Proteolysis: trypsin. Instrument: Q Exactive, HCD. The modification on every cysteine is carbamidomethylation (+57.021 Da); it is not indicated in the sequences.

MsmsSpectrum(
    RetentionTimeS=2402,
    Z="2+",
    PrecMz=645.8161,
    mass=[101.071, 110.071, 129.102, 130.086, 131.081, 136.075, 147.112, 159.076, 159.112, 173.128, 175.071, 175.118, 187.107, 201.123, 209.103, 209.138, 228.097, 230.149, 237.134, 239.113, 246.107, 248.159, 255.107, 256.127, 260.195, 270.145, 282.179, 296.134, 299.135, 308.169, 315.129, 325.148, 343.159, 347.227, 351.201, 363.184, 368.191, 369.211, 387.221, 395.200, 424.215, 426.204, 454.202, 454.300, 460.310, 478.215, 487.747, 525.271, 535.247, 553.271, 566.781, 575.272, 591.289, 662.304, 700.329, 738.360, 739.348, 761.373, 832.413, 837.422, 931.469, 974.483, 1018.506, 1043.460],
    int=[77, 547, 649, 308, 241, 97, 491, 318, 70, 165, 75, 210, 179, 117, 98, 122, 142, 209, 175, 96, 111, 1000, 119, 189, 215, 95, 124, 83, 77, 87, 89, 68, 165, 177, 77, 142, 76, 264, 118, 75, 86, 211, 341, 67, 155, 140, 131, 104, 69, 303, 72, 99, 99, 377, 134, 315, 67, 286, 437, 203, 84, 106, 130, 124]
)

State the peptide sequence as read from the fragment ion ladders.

In neutral form, the 2+ precursor at m/z 645.8161 has a mass of 1289.618 Da.

In the y series, reading runs from the C-terminus and begins at water plus a proton (19.018):
y1 147.112: +128.094 = K
y2 248.159: +101.047 = T
y3 363.184: +115.025 = D
y4 478.215: +115.031 = D
y5 591.289: +113.074 = L/I
y6 738.360: +147.071 = F
y7 837.422: +99.062 = V
y8 974.483: +137.061 = H
Remaining mass between the last y ion and MH+: 316.14 = a mass that would fit C(+57.02) + R

We read the b series from the N-terminus, starting from a proton (1.007):
b2 159.076: +158.069 = a mass that would fit A + S, or G + T
b3 246.107: +87.031 = S
b5 454.202: +208.095 = a mass that would fit A + H
b6 553.271: +99.069 = V
b7 700.329: +147.058 = F
b 1043.460: +343.131 = an unread stretch
The whole peptide (MH+ - H2O) lies 229.15 above the last b ion, matching a mass that would fit K + T

Between the cleavages of b 246.107 and y 974.483, by the precursor mass: 71.04 = A

Together the steps give <158.069>SAHVFLDDTK, with each open stretch written as its mass. I and L are not distinguished.

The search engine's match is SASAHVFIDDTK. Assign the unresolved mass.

SA weighs 158.069, for the gap of 158.069.
Whole peptide: calculated 1289.625 Da, measured 1289.618.

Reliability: almost certain, 99%
What each peak is:
* 147.112 = y1
* 248.159 = y2
* 363.184 = y3
* 478.215 = y4
* 591.289 = y5
* 738.360 = y6
* 837.422 = y7
* 974.483 = y8
* 487.747 = y8²⁺
* 566.781 = y10²⁺
* 159.076 = b2
* 246.107 = b3
* 454.202 = b5
* 553.271 = b6
* 700.329 = b7
* 1043.460 = b10
* 129.102 = y1-H2O
* 130.086 = y1-NH3
* 230.149 = y2-H2O
* 228.097 = b3-H2O
* 299.135 = b4-H2O
* 535.247 = b6-H2O
* 131.081 = a2
* 426.204 = a5
* 525.271 = a6
* 209.103 = internal AH
* 209.138 = internal HV-CO
* 237.134 = internal HV
* 296.134 = internal SAH
* 308.169 = internal AHV
* 395.200 = internal SAHV
* 110.071 = H immonium